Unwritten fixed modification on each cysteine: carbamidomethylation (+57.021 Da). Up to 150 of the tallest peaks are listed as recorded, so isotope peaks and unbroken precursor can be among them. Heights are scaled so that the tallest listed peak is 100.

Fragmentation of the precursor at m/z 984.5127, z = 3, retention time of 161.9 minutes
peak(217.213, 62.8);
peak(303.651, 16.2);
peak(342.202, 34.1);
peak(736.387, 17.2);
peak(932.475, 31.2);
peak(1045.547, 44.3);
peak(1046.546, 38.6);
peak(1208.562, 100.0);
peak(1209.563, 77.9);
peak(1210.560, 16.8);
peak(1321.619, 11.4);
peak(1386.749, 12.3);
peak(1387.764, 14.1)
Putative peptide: ALEKDFDLILLDLMLPEMDGYEVIR (0.60)
Assigned peaks: 736.387 [y6] | 1208.562 [y10] | 1321.619 [y11] | 932.475 [b8] | 1045.547 [b9] | 1386.749 [b12] | 342.202 [internal-DLI] | 1046.546 [b9 13C] | 1209.563 [y10 13C] | 1210.560 [y10 13C2] | 1387.764 [b12 13C]

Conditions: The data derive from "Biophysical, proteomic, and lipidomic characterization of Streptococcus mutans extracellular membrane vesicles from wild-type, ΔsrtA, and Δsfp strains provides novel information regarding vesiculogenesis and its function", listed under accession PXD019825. Material from Streptococcus mutans serotype C was analysed. Recorded for this sample: material: cytoplasmic membrane; medium: Terleckyj defined medium; genotype: sfp deletion. Proteolysis: trypsin. The mass spectrometer used for acquisition was Q Exactive HF.